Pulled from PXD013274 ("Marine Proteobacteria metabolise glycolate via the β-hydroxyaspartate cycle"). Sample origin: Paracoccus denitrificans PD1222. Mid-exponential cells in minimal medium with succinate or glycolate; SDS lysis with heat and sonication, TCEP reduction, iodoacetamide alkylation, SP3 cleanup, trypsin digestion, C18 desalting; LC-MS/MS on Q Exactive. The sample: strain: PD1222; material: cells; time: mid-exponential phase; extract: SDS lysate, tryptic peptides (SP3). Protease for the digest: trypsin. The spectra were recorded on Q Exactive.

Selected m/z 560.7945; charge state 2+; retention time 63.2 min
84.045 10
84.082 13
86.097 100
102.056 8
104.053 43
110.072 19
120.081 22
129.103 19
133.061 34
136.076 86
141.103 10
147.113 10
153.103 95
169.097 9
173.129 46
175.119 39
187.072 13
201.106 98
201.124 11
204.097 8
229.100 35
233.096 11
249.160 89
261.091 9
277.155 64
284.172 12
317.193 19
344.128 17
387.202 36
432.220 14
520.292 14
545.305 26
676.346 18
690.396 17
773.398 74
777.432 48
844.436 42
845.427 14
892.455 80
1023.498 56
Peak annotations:
* 175.119 = y1 +R
* 317.193 = y3 +AA
* 432.220 = y4 +D
* 545.305 = y5 +L
* 676.346 = y6 +M
* 773.398 = y7 +P
* 387.202 = y7^2
* 844.436 = y8 +A
* 277.155 = b2 +YL
* 249.160 = a2
* 141.103 = int. AP-CO
* 169.097 = int. AP
* 187.072 = int. DA
* 201.106 = int. PM-CO
* 229.100 = int. PM
* 86.097 = Imm-L/I
* 104.053 = Imm-M
* 136.076 = Imm-Y
Possible peptides:
  YLAPMLDAAR	high
Cleavages seen: 7 of 9 | From protein: UvrABC system protein A (uvrA, P29927) | Species: Paracoccus denitrificans | Neutral mass: 1119.574 Da